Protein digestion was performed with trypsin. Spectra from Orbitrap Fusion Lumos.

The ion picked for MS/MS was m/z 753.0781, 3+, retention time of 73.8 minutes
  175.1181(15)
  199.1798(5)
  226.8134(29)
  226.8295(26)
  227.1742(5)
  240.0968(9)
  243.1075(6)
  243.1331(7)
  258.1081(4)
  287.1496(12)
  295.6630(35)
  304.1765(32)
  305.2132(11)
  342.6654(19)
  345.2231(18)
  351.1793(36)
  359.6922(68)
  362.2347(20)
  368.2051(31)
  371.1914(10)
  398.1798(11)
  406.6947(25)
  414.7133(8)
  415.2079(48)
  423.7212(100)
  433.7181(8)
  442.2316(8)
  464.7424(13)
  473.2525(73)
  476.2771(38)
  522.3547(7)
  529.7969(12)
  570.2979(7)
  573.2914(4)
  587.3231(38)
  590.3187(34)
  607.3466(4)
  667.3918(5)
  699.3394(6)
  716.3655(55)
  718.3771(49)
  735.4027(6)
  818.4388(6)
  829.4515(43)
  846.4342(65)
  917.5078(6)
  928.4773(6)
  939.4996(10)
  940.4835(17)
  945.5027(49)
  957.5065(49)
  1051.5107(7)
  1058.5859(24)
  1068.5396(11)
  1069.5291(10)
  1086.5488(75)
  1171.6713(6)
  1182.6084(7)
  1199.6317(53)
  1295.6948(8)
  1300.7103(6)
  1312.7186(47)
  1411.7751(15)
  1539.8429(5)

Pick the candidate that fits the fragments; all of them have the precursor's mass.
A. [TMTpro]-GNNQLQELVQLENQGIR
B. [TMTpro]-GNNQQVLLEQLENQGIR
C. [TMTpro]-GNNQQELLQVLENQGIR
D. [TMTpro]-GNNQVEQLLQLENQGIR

[TMTpro]-GNNQQVLLEQLENQGIR, option B.

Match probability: 0.99
Peaks accounted for:
ion	m/z
y1	175.1181
int. LL-CO	199.1798
int. LL	227.1742
int. EQ-H2O	240.0968
int. NQ	243.1075
int. LE	243.1331
int. EQ	258.1081
intact tag	305.2132
y3	345.2231
b1	362.2347
int. LEQ	371.1914
b2	476.2771
y5-NH3	570.2979
b3-NH3	573.2914
y5	587.3231
b3	590.3187
y6-NH3	699.3394
y6	716.3655
b4	718.3771
a5	818.4388
y7	829.4515
b5	846.4342
a6	917.5078
b6-NH3	928.4773
y8-H2O	939.4996
y8-NH3	940.4835
b6	945.5027
y8	957.5065
b7	1058.5859
y9-H2O	1068.5396
y9-NH3	1069.5291
y9	1086.5488
b8	1171.6713
y10-NH3	1182.6084
y10	1199.6317
y11-NH3	1295.6948
b9	1300.7103
y11	1312.7186
y12	1411.7751
y13	1539.8429